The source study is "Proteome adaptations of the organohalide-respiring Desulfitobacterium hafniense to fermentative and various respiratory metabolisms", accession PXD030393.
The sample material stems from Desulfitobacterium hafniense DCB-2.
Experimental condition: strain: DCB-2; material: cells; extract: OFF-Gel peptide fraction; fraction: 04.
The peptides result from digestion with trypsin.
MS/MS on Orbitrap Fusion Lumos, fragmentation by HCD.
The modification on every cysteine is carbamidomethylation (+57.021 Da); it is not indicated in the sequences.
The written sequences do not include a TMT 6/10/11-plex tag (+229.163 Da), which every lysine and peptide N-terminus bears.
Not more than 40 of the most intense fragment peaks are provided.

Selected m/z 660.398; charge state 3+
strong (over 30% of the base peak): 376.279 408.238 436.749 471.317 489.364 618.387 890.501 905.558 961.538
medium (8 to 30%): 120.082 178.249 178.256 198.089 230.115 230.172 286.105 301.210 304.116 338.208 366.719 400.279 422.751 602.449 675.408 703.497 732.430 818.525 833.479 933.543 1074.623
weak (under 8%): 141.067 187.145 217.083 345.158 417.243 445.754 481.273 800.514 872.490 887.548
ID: AVAFGGTGAISDTLLK (99%)
Modifications: only the fixed ones | Elemental formula: C84[13C]8H153N19[15N]2O26 | Theoretical neutral mass: 1978.1505 Da | Cleavages seen: 15 of 15 | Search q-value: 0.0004 | Measured neutral mass: 1978.172 Da | Residues whose order the peaks leave open: none
Annotated peaks: [(120.08, "imm. F"), (217.08, "int DT"), (230.12, "int TGA"), (230.17, "cleaved tag"), (286.11, "int SDT-H2O"), (301.21, "b1+"), (304.12, "int SDT"), (376.28, "y1+"), (400.28, "b2+"), (471.32, "b3+"), (489.36, "y2+"), (602.45, "y3+"), (618.39, "b4+"), (675.41, "b5+"), (703.50, "y4+"), (732.43, "b6+"), (800.51, "y5-H2O+"), (818.53, "y5+"), (833.48, "b7+"), (872.49, "b8-H2O+"), (887.55, "y6-H2O+"), (890.50, "b8+"), (905.56, "y6+"), (933.54, "a9+"), (961.54, "b9+"), (1074.62, "b10+")]